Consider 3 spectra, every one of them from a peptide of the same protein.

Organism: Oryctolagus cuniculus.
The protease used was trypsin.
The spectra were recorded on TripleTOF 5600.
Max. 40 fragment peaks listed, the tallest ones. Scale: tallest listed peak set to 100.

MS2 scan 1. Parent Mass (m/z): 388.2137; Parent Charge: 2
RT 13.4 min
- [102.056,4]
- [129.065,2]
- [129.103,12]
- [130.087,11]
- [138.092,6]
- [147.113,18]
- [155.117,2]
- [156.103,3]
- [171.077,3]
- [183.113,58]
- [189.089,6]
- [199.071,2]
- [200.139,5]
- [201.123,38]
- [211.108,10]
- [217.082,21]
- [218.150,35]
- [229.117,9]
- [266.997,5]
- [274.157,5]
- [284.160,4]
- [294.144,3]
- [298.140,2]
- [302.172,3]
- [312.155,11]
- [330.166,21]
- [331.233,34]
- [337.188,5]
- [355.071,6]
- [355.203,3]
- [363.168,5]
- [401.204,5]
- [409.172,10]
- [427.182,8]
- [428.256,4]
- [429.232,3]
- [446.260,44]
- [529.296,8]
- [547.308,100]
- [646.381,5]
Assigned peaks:
147.113	y1 +K
218.150	y2 +A
331.233	y3 +L
446.260	y4 +D
547.308	y5 +T
274.157	y5++
646.381	y6 +V
229.117	b2 +EV
330.166	b3 +T
129.103	y1-H2O
130.087	y1-NH3
200.139	y2-H2O
428.256	y4-H2O
429.232	y4-NH3
529.296	y5-H2O
211.108	b2-H2O
312.155	b3-H2O
427.182	b4-H2O
102.056	a1
201.123	a2
302.172	a3
189.089	internal TD-CO
199.071	internal TD-H2O
217.082	internal TD
401.204	internal TDLA
Assignment: EVTDLAK
ID confidence: very high

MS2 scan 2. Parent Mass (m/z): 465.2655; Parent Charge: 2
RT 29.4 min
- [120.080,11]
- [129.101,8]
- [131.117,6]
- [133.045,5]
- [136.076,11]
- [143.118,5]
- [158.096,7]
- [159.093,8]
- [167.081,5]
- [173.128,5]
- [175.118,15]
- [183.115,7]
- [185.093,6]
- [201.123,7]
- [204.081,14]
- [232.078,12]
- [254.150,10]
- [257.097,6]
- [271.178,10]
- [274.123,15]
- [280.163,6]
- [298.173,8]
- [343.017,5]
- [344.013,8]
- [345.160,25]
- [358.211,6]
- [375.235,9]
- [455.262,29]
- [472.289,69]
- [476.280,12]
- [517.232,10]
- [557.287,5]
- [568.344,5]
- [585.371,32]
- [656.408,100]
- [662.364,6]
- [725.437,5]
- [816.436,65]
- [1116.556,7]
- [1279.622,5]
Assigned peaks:
175.118	y1 +R
375.235	y3 +SL
472.289	y4 +P
585.371	y5 +L
656.408	y6 +A
816.436	y7 +C[Carbamidomethyl]
274.123	b2 +IC[Carbamidomethyl]
345.160	b3 +A
271.178	y2-NH3
358.211	y3-NH3
455.262	y4-NH3
568.344	y5-NH3
167.081	internal PS-H2O
173.128	internal SL-CO
185.093	internal PS
201.123	internal SL
280.163	internal LPS-H2O
298.173	internal LPS
133.045	imm(C(cam))
Assignment: IC[Carbamidomethyl]ALPSLR
ID confidence: very high

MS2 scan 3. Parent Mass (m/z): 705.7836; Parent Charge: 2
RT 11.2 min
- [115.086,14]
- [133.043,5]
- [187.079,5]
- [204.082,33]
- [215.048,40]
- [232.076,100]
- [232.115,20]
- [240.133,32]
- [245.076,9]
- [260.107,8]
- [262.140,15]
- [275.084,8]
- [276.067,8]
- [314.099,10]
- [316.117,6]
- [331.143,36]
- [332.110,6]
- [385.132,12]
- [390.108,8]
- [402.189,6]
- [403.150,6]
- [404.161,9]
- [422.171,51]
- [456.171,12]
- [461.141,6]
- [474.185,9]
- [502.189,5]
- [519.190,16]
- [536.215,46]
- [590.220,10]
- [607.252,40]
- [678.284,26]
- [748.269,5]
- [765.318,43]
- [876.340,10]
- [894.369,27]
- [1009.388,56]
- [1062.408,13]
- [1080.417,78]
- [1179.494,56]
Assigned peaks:
262.140	y2 +DK
422.171	y3 +C[Carbamidomethyl]
536.215	y4 +N
607.252	y5 +A
678.284	y6 +A
765.318	y7 +S
894.369	y8 +E
1009.388	y9 +D
1080.417	y10 +A
1179.494	y11 +V
232.076	b2 +AC[Carbamidomethyl]
331.143	b3 +V
404.161	y3-H2O
519.190	y4-NH3
590.220	y5-NH3
876.340	y8-H2O
1062.408	y10-H2O
204.082	a2
245.076	internal DE
260.107	internal C[Carbamidomethyl]V
276.067	internal C[Carbamidomethyl]D
314.099	internal DES-H2O
316.117	internal ADE
332.110	internal DES
390.108	internal NC[Carbamidomethyl]D
403.150	internal ADES
133.043	imm(C(cam))
Assignment: AC[Carbamidomethyl]VADESAANC[Carbamidomethyl]DK
ID confidence: very high

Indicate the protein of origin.
Albumin (ALB, P49065).

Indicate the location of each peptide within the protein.
EVTDLAK (69-75), ACVADESAANCDK (76-88), ICALPSLR (98-105).

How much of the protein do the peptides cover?
Coverage = 28/608 residues = 5%.